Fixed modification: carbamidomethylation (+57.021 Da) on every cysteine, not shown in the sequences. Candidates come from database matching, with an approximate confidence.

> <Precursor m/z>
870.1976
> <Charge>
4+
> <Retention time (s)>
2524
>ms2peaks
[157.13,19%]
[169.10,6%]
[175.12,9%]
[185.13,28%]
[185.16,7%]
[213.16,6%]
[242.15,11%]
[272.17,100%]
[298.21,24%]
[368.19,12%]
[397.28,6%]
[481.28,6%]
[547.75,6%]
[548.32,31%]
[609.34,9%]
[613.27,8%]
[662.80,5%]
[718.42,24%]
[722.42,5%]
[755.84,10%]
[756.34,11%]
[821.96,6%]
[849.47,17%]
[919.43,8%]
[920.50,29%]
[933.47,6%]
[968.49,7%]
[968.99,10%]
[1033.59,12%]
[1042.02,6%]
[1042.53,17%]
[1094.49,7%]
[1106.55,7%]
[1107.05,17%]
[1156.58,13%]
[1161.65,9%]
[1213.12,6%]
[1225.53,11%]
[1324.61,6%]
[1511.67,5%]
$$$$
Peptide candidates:
1) LQVEHPCTEMVADVNLPAAQLQIAMGIPLYR, strong
Modifications: only the fixed ones
Theoretical neutral mass: 3476.7618 Da
Error: -0.2 ppm
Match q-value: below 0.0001
Source protein: Acetyl-CoA carboxylase 1 (ACACA, Q13085)
Protein positions: 442-472
Protein's organism: Homo sapiens
Peak assignments: y1 at 175.12, y4 at 548.32, y6 at 718.42, y7 at 849.47, y8 at 920.50, y9 at 1033.59, y10 at 1161.65, b2 at 242.15, b9 at 1094.49, b9^2 at 547.75, b10 at 1225.53, b10^2 at 613.27, b11 at 1324.61, b11^2 at 662.80, b13^2 at 755.84, int. PAAQ at 368.19, int. PAAQL at 481.28, int. PAAQLQ at 609.34, b13^2+i at 756.34

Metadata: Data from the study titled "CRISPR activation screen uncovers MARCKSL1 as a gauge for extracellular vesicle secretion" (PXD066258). In terms of species, the sample is from Homo sapiens. Digestion enzyme: trypsin. The peptide ions were fragmented by HCD.